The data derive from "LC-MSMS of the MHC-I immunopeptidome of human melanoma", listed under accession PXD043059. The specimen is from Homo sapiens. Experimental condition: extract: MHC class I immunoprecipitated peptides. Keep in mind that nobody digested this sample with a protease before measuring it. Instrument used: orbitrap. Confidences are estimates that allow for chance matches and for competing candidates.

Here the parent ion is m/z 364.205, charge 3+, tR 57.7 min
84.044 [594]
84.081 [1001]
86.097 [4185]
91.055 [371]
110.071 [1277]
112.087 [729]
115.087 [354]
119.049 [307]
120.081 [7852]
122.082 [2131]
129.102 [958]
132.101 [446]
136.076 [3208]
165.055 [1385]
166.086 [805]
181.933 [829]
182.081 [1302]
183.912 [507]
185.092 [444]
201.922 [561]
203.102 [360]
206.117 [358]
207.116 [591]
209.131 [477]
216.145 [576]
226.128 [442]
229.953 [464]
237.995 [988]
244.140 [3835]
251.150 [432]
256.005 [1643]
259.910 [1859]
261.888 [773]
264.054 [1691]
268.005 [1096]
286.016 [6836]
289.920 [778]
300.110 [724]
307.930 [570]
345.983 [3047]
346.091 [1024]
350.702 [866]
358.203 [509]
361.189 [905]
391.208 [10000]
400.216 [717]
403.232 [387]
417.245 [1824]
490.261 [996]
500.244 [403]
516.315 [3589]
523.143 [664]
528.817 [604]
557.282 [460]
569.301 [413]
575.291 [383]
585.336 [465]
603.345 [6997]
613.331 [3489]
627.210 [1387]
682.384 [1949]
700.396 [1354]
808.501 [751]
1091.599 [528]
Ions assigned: y1 (132.101); y3 (417.245); y4 (516.315); y5 (603.345); y6 (700.396); y6^2 (350.702); b2 (244.140); b3 (391.208); b5 (575.291); y3-17 (400.216); y5-18 (585.336); y6-18 (682.384); b2-18 (226.128); b5-18 (557.282); a2 (216.145); p-18^3 (358.203); internal PS (185.092); internal PSVRE (569.301); immonium E-18 (84.044); immonium L/I (86.097); immonium R-17 (112.087); immonium F (120.081)
Top candidate: RSFPSVREL
Match confidence: confident
Other possibilities: none close
Calculated mass: 1089.5931 Da
Protein match: Non-receptor tyrosine-protein kinase TYK2 (TYK2, P29597)
Organism: Homo sapiens
Order taken from the database: R1-S2, R7-E8